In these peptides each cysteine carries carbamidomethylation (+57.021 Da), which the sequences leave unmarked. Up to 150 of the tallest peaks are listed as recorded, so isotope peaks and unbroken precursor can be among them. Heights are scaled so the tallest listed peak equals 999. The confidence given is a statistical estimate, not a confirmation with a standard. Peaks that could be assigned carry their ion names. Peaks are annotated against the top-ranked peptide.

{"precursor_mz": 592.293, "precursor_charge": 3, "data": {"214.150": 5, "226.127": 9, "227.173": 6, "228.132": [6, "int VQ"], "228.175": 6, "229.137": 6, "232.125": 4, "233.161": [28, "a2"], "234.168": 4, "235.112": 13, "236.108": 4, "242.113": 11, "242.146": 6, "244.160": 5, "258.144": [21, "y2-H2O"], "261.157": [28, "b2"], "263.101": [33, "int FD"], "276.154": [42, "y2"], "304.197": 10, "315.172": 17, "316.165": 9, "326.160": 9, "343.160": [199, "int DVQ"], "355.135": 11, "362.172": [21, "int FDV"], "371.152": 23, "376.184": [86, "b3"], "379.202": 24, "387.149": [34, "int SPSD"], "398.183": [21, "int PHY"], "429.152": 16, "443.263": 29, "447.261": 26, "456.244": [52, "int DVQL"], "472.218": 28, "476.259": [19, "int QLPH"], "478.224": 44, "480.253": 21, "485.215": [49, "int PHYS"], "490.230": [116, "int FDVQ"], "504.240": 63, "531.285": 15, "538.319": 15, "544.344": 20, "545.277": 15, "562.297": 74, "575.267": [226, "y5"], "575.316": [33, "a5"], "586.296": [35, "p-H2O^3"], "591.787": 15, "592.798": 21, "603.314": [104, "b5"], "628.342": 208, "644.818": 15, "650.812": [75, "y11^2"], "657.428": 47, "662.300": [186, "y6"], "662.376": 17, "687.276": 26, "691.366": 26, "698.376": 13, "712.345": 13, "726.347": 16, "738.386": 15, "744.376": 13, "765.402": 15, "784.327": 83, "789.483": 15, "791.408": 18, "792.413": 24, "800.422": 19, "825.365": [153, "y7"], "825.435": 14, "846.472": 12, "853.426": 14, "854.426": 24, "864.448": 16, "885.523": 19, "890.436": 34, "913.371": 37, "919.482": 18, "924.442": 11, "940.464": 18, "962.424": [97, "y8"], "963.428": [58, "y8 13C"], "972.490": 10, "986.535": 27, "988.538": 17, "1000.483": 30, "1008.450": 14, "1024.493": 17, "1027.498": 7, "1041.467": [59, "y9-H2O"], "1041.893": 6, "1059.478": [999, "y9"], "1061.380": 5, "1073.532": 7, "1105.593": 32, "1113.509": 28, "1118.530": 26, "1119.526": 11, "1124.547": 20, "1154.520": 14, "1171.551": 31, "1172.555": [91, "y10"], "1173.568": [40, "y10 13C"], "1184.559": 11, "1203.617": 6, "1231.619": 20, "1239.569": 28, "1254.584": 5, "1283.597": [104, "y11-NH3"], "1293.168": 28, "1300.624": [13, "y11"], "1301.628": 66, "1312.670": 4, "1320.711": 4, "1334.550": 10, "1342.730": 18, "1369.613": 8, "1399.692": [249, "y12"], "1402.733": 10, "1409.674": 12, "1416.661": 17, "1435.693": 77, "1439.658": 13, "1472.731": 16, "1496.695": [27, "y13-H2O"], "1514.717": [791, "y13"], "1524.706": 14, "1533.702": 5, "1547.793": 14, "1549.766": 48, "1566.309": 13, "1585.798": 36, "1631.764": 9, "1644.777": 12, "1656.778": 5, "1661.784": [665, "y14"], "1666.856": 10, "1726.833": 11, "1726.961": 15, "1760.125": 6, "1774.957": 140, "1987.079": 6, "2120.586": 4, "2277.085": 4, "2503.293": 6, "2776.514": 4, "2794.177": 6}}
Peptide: IFDVQLPHYSPSDEK
P(correct): 0.99
PTMs: none | Theoretical neutral mass: 1773.8574 Da | Matched intensity: 66% | Source protein: Prostacyclin synthase (PTGIS, Q16647) | Species: Homo sapiens | Measured neutral mass: 1773.857 Da | Residues the ladder does not order: P11-D13, E14-K15

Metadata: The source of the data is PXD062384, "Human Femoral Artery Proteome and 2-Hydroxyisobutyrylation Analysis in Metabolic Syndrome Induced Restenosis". Sample from Homo sapiens. The study examines how metabolic syndrome relates to restenosis after stenting in peripheral arterial disease, profiling the proteome and lysine 2-hydroxyisobutyrylation (Khib) in human femoral artery tissue. Whole-proteome and Khib-modified peptide analyses were performed on restenotic vessels from patients with and without metabolic syndrome. The sample was digested using trypsin. The instrument used was timsTOF Pro. Fragments with a clear isotope pattern were recalculated as singly charged ions.